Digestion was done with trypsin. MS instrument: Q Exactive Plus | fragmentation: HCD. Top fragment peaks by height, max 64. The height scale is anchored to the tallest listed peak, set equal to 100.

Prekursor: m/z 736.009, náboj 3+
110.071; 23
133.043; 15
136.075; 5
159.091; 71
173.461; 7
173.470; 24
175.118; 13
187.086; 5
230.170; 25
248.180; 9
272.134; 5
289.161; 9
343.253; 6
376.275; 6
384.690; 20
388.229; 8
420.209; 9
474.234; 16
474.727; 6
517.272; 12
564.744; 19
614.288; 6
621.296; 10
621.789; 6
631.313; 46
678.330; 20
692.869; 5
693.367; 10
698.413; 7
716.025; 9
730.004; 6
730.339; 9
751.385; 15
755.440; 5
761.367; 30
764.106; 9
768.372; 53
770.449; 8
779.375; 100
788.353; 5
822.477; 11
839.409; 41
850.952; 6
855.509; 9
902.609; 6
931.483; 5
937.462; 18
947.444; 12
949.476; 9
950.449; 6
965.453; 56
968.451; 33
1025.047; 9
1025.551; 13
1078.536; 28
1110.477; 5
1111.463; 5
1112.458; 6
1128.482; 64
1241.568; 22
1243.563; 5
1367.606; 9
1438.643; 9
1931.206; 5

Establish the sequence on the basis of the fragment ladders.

With a charge of 3+, the precursor at m/z 736.009 amounts to 2205.005 Da as a neutral molecule.

Reading the y ions from the C-terminus, with water plus a proton (19.018) as the start:
y1 175.118: +156.100 = R
y2 289.161: +114.043 = N
y3 388.229: +99.068 = V
y4 517.272: +129.043 = E
y5 631.313: +114.041 = N
y6 768.372: +137.059 = H
y7 839.409: +71.037 = A
y8 968.451: +129.042 = E
y9 1128.482: +160.031 = C(+57.02)
y10 1241.568: +113.086 = L/I
From the last y ion to the intact peptide (MH+): 964.44 = residues not identified by this step

We read the b series from the N-terminus, starting from a proton (1.007):
b2 474.234: +473.227 = possibly D + E, after taking off the terminal +229.16
b4 678.330: +204.096 = possibly F + G
b5 779.375: +101.045 = T
b6 965.453: +186.078 = W
b7 1078.536: +113.083 = L/I
b9 1367.606: +289.070 = possibly C(+57.02) + E
b10 1438.643: +71.037 = A

The steps fix <473.227><204.096>TWLC(cam)EAHNEVNR, where a mass stands for residues that they leave open. Mass does not tell L from I, so L stands for either.

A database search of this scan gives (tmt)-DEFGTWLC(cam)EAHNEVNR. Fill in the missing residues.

(tmt)-DE weighs 473.232, for the gap of 473.227.
FG weighs 204.090, for the gap of 204.096.
Peptide mass: 2205.011 Da (calculated).

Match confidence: firm
Marked peaks:
- 110.071: H immonium
- 133.043: C(cam) immonium
- 159.091: W immonium
- 175.118: y1
- 230.170: tag ion
- 272.134: y2-NH3
- 289.161: y2
- 384.690: y6++
- 388.229: y3
- 420.209: y7++
- 474.234: b2
- 517.272: y4
- 564.744: y9++
- 614.288: y5-NH3
- 631.313: y5
- 678.330: b4
- 730.004: parent-H2O+++
- 730.339: parent-NH3+++
- 761.367: b5-H2O
- 768.372: y6
- 779.375: b5
- 788.353: b11++
- 839.409: y7
- 937.462: a6
- 947.444: b6-H2O
- 950.449: y8-H2O
- 965.453: b6
- 968.451: y8
- 1078.536: b7
- 1110.477: y9-H2O
- 1111.463: y9-NH3
- 1112.458: y9-NH3 M+1
- 1128.482: y9
- 1241.568: y10
- 1367.606: b9
- 1438.643: b10